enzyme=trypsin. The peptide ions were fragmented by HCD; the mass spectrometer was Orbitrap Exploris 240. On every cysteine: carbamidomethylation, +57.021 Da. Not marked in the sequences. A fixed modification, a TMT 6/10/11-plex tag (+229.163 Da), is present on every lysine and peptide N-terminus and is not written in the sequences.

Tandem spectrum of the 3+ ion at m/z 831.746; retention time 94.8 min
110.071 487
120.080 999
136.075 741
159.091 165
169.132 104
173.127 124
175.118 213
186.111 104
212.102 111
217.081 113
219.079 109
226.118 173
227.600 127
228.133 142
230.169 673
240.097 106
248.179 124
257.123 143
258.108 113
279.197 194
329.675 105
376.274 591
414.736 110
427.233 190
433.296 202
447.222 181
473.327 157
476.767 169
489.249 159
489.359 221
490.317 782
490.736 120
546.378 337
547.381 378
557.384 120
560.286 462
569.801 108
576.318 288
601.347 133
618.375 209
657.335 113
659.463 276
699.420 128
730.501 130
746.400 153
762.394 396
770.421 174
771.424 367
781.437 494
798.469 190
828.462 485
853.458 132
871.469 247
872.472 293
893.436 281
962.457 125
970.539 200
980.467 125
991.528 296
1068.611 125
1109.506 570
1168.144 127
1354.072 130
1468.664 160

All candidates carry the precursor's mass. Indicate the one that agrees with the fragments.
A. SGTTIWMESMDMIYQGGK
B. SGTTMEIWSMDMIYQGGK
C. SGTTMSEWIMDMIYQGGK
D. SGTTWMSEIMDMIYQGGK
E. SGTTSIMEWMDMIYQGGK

It is D, SGTTWMSEIMDMIYQGGK. How many b and y ions match? 7 for A, 7 for B, 8 for C, 11 for D and 7 for E.

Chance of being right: 0.99
Peak annotations: 136.075 is imm Y, 159.091 is imm W, 230.169 is cleaved tag, 376.274 is y1, 433.296 is y2, 490.317 is y3, 576.318 is b4, 601.347 is y4-NH3, 618.375 is y4, 762.394 is b5, 781.437 is y5, 893.436 is b6, 962.457 is b7-H2O, 980.467 is b7, 1109.506 is b8, 1468.664 is b11
Likely also present: SGDAPITVQQLGTAYVSATTGAVATALGLK [z=4] - 489.249 is b3, 489.359 is y2, 546.378 is y3, 560.286 is b4, 657.335 is b5, 659.463 is y4, 730.501 is y5, 770.421 is b6, 871.469 is b7, 970.539 is b8